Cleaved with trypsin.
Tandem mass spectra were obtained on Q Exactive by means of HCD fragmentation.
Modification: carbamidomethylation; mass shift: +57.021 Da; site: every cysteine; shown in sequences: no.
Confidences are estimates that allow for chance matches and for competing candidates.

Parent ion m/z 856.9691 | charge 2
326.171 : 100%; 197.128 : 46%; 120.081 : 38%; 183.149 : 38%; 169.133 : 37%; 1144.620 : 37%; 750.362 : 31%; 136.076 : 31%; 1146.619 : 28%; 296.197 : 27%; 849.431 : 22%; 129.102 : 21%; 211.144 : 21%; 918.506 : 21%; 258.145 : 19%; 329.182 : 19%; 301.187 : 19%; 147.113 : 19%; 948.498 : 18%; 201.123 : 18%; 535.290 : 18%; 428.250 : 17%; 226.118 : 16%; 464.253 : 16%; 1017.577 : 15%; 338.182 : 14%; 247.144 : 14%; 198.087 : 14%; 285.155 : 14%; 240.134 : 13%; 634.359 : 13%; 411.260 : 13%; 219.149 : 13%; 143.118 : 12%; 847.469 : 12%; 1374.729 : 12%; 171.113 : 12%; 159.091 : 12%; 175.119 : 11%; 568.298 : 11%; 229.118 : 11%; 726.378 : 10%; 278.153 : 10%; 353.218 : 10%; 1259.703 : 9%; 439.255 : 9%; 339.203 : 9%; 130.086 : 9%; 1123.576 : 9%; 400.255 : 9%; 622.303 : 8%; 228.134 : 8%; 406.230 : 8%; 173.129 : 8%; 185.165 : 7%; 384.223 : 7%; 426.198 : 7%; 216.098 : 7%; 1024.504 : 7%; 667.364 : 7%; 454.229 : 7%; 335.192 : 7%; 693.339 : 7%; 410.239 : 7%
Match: GAPLDIEVANVVASVMK
Estimated confidence: confident
Mods: none | Theoretical neutral mass: 1711.9179 Da | Explained intensity: 22% | Backbone bonds with an ion: 12 of 16 | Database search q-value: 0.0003 | Residues the ladder does not order: G1-P3, N10-V11, S14-V15
Peak identities: 147.113 -> y1, 278.153 -> y2, 464.253 -> y4, 535.290 -> y5, 634.359 -> y6, 847.469 -> y8, 918.506 -> y9, 1017.577 -> y10, 1146.619 -> y11, 1259.703 -> y12, 1374.729 -> y13, 226.118 -> b3, 339.203 -> b4, 454.229 -> b5, 129.102 -> y1-H2O, 130.086 -> y1-NH3